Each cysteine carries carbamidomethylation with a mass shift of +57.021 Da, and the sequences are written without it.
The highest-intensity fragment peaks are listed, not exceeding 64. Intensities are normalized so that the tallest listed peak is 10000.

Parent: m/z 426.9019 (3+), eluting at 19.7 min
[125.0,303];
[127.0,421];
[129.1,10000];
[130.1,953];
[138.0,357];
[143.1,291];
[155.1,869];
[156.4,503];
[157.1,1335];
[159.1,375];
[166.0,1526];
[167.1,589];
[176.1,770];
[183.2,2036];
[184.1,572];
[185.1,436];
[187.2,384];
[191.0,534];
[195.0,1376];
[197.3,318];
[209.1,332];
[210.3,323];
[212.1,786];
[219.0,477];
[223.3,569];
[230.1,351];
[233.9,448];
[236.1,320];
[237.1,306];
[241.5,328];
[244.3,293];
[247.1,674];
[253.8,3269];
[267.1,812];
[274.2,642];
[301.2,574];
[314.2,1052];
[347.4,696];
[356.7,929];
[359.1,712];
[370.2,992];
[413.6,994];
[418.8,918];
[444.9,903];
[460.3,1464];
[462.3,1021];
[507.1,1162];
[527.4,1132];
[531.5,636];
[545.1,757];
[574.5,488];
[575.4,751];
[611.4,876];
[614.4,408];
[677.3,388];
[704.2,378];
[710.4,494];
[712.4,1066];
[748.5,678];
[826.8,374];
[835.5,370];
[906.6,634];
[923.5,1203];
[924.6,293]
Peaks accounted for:
  129.1 a2
  460.3 y4
  157.1 b2
  923.5 y8
  712.4 y6
  462.3 y8++
  413.6 y7++
  356.7 y6++
  444.9 b9-H2O++
  611.4 y11++
  575.4 y5
  274.2 y2
  906.6 b9
  187.2 y3++
  924.6 y8 M+1
Proposed sequence: GVAKPNHDSVVR (0.99)
Molecular formula: C54H91N19O17
Precursor mass error: -0.1 ppm
Matched intensity: 40%
Backbone bonds with an ion: 9 of 11
Protein: Ferredoxin-dependent glutamate synthase 1 (MSMEG_3225, A0QXA1)
Protein positions: 456-467
Species: Mycolicibacterium smegmatis

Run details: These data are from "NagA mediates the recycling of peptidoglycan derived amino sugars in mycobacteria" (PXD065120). The sample derives from Mycolicibacterium smegmatis. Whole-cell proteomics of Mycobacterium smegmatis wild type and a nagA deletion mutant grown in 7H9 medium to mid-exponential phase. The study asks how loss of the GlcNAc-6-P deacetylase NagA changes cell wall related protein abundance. Experimental condition: material: whole cells; medium: Middlebrook 7H9; time: mid-exponential phase (OD600 0.8); genotype: nagA deletion mutant. The protease here was trypsin. Instrument used: Orbitrap Fusion. Fragment tolerance: 0.5 m/z.